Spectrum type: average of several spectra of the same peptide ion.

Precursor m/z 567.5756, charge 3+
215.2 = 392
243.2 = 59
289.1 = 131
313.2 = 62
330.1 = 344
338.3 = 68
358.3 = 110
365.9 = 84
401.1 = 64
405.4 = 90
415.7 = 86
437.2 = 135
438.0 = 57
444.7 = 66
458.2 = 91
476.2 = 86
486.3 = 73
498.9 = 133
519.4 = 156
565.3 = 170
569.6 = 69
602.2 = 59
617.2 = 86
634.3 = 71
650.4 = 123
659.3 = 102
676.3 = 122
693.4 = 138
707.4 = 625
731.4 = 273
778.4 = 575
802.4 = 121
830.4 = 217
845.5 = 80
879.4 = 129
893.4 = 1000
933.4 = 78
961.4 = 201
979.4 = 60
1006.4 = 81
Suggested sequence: YPSQWC(+57.02)GEQQFDR
Assignment confidence: fairly high, 90%
Modified residues: carbamidomethylation on C6 | Chemical formula: C74H101N21O24S | Source protein: Ribosomal RNA small subunit methyltransferase B (rsmB, P36929) | Location: 306-318 | Residues whose order the peaks leave open: Y1-Q4, W5-E8, F11-R13
Peak annotations: 243.2 b2-H2O | 330.1 b3-H2O | 437.2 y3 | 458.2 b4-H2O | 476.2 b4 | 565.3 y4 | 634.3 a5 | 676.3 y5-NH3 | 693.4 y5 | 879.4 y7 or b7

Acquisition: Organism of origin: Escherichia coli. The fragments were produced by HCD. Fragment masses are of low resolution, good to about 0.5 m/z.